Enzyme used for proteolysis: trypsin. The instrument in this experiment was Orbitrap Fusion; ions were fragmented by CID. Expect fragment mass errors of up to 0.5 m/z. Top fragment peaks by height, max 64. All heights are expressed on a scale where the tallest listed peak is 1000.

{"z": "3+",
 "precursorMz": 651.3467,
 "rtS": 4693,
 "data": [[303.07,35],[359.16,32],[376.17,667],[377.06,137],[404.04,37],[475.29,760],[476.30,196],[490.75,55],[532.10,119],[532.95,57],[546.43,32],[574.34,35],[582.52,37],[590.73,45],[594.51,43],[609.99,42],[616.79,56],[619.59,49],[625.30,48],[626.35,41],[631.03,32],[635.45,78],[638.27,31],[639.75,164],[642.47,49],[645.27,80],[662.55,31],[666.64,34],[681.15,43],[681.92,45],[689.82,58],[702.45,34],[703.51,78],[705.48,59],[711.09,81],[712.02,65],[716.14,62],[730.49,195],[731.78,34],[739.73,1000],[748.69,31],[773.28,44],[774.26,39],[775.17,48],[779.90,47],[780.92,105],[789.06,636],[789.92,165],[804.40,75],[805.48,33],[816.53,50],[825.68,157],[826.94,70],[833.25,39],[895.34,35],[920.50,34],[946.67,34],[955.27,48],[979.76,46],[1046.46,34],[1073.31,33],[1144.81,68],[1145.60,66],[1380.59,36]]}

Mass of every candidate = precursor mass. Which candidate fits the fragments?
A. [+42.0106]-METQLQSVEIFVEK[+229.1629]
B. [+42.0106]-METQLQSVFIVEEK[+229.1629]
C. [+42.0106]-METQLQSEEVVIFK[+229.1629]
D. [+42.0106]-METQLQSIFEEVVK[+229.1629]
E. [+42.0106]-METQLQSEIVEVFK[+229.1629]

D ([+42.0106]-METQLQSIFEEVVK[+229.1629]). Matching the b and y ions to the spectrum gives 11 for A, 11 for B, 11 for C, 16 for D and 11 for E.

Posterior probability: 0.99
Annotated peaks: 376.17 = y(1)+ | 475.29 = y(2)+ | 574.34 = y(3)+ | 703.51 = y(4)+ | 711.09 = y(10)++ | 775.17 = y(11)++ | 825.68 = y(12)++ | 303.07 = b(2)+ | 404.04 = b(3)+ | 532.10 = b(4)+ | 645.27 = b(5)+ | 773.28 = b(6)+ | 625.30 = b(10)++ | 689.82 = b(11)++ | 739.73 = b(12)++ | 789.06 = b(13)++ | 359.16 = y(1)-NH3+ | 730.49 = b(12)-H2O++ | 377.06 = y(1)+ iso1 | 476.30 = y(2)+ iso1 | 532.95 = b(4)+ iso1